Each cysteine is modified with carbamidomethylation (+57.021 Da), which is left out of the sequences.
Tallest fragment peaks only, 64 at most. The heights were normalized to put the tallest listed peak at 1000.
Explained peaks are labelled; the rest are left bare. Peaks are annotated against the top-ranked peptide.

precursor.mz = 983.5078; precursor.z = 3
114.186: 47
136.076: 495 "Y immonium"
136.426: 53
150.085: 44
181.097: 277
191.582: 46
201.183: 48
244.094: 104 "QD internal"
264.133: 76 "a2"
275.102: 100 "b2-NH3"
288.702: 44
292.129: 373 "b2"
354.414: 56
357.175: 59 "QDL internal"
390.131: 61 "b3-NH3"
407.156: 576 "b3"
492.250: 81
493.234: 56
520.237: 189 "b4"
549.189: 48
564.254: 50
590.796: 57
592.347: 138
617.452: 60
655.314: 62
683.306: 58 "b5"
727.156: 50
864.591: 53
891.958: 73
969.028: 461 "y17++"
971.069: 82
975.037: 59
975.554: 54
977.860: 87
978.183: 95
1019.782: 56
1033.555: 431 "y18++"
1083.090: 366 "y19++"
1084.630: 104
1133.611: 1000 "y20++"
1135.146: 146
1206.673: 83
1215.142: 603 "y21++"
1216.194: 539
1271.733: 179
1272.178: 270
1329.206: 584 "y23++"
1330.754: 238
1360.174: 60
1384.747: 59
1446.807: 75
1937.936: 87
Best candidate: YQDLYTVEPNNARQLVEIAARDIEK, probability 90%
Mods: none
Formula: C129H206N36O43
Matched intensity: 60%
Observed mass: 2947.502 Da

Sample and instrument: In terms of species, the sample is from Homo sapiens. The protein sample was treated with trypsin for digestion. Acquired with HCD fragmentation.